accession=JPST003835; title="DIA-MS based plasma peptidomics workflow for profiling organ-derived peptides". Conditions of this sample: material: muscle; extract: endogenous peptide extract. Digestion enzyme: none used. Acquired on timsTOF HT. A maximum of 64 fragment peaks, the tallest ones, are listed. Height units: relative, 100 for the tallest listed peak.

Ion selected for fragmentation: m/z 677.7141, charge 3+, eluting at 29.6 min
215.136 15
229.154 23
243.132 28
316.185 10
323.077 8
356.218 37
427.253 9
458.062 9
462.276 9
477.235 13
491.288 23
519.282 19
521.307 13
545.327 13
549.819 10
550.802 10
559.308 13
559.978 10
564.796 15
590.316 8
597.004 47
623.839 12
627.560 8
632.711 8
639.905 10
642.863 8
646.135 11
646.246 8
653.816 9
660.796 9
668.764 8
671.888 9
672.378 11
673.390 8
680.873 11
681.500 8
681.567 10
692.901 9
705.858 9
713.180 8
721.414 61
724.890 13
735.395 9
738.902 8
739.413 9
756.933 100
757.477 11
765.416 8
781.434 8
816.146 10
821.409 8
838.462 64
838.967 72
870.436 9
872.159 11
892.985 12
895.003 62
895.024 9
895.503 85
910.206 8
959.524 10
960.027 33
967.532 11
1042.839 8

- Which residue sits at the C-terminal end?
  Leucine or isoleucine, written L/I.

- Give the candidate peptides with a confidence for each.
  IELYAGGTKGHFLVKTSPL
ID confidence: 0.99
Next best: n/a

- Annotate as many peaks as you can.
  756.933 is y15++; 895.503 is y17++ isotope; 838.967 is y16++ isotope; 838.462 is y16++; 895.003 is y17++; 721.414 is y14++; 597.004 is y17+++; 356.218 is b3; 243.132 is b2; 229.154 is y2; 491.288 is a4; 519.282 is b4; 215.136 is a2; 545.327 is y5; 521.307 is y9++; 559.308 is y16+++; 477.235 is int ELYA; 892.985 is b17-H2O++; 757.477 is y7; 549.819 is y10++; 316.185 is y3; 959.524 is y18++; 692.901 is y13++; 735.395 is b14-NH3++; 590.316 is b5